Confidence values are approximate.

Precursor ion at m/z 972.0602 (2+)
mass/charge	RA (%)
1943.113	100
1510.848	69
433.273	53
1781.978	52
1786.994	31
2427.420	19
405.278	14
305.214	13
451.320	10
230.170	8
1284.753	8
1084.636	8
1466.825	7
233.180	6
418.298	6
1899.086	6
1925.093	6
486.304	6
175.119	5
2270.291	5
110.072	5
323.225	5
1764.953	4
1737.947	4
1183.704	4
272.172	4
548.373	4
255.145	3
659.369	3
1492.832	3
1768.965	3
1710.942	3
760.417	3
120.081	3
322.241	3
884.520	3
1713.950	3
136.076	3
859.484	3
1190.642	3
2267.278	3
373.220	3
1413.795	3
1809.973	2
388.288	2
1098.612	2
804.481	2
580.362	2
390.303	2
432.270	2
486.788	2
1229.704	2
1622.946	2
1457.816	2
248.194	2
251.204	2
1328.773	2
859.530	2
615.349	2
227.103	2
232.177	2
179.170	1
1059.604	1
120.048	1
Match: (tmtpro)-QPETVLSGLVEITPR (high, 99%)
Elemental formula: C80[13C]7H148N20[15N]2O27
Monoisotopic mass: 1942.1060 Da
Share of listed intensity explained: 58%
Cleavages seen: 12 of 14
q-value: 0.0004
From protein: Versican core protein (LOC103057662, A0A9F5IU45)
Taxon: Python bivittatus
Observed mass: 1942.106 Da
Stretches of unproven order: L6-S7, G8-L9
Peak assignments: 175.119 -> y1, 255.145 -> y2-NH3, 272.172 -> y2, 305.214 -> cleaved tag, 373.220 -> y3, 405.278 -> a1, 433.273 -> b1, 486.304 -> y4, 615.349 -> y5, 659.369 -> b3, 760.417 -> b4, 859.484 -> b5, 884.520 -> y8, 1059.604 -> b7, 1084.636 -> y10, 1098.612 -> b8-H2O, 1183.704 -> y11, 1229.704 -> b9, 1284.753 -> y12, 1328.773 -> b10, 1413.795 -> y13, 1457.816 -> b11, 1492.832 -> y14-H2O, 1510.848 -> y14, 1943.113 -> p

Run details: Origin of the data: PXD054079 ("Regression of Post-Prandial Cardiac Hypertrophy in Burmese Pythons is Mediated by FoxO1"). Organism: Python bivittatus. Sample details: material: heart ventricle tissue; mixed: pooled feeding timepoints (TMT multiplex). The digestion used trypsin. Spectrometer: Q Exactive HF-X. Multiply charged fragments may be listed at their singly charged m/z, since the data were charge-deconvoluted.